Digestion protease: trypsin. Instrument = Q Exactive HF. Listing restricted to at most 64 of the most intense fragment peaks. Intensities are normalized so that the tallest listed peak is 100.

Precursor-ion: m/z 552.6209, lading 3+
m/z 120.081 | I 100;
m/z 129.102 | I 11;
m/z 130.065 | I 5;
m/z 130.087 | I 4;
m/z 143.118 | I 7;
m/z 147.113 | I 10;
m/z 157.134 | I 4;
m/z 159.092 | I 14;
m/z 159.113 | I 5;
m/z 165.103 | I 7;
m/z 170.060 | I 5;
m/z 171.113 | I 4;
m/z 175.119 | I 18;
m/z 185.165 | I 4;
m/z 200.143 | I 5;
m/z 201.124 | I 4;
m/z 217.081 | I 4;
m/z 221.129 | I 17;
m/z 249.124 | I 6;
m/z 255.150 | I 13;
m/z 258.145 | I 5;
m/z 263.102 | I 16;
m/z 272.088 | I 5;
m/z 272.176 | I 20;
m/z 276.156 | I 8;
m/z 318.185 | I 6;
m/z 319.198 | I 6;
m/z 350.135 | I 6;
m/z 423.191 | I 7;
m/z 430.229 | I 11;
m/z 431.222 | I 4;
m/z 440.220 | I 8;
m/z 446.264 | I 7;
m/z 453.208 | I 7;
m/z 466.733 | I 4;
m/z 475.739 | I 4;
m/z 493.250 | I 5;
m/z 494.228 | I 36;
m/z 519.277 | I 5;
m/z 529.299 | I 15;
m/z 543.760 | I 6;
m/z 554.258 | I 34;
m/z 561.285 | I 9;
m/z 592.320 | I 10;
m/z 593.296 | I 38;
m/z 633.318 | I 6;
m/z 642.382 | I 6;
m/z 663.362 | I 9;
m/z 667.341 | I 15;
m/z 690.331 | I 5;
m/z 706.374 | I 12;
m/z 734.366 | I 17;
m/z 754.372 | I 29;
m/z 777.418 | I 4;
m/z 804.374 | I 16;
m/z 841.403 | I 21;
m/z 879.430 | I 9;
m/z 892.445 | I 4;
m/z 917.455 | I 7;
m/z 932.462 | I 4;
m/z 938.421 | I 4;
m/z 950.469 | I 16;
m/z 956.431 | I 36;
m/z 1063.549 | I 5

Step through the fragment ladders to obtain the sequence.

From precursor m/z 552.6209 and charge 3+, the neutral mass comes to 1654.841 Da.

Beginning at water plus a proton (19.018), read the y ions from the C-terminus:
y1 147.113: +128.095 = K
y2 276.156: +129.043 = E
y3 423.191: +147.035 = M(+15.99)
y4 494.228: +71.037 = A
y5 593.296: +99.068 = V
y6 706.374: +113.078 = L/I
y7 777.418: +71.044 = A
y8 892.445: +115.027 = D
Remaining mass between the last y ion and MH+: 763.40 = residues not identified by this step

b series, N-terminal end first, starting from the mass of a proton (1.007):
b2 171.113: +170.106 = a mass that would fit A + V, or G + L/I
b? 493.250: +322.137 = residues not identified by this step
b? 592.320: +99.070 = V
b? 663.362: +71.042 = A
b? 879.430: +216.068 = a mass that would fit D + T, or E + S
b? 950.469: +71.039 = A
b? 1063.549: +113.080 = L/I

The complement of y 892.445 lies 101.05 from b 663.362: T

The steps fix (170.106 Da)(322.137 Da)VATDALVAM(+15.99)EK, where a mass stands for residues that they leave open. L is written for L/I.

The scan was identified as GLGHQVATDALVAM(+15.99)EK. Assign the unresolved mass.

- GL: calculated 170.106, observed 170.106
- GHQ: calculated 322.139, observed 322.137
The peptide's calculated mass is 1654.835 Da.

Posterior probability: 99%
Peak assignments:
129.10 → y1-H2O
130.09 → y1-NH3
143.12 → a2
147.11 → y1
171.11 → b2
258.15 → y2-H2O
276.16 → y2
423.19 → y3
430.23 → y4-CH4SO
440.22 → b9++
466.73 → b10-H2O++
475.74 → b10++
493.25 → b5
494.23 → y4
529.30 → y5-CH4SO
592.32 → b6
593.30 → y5
642.38 → y6-CH4SO
663.36 → b7
706.37 → y6
734.37 → y14-H2O++
777.42 → y7
879.43 → b9
892.45 → y8
932.46 → b10-H2O
950.47 → b10
1063.55 → b11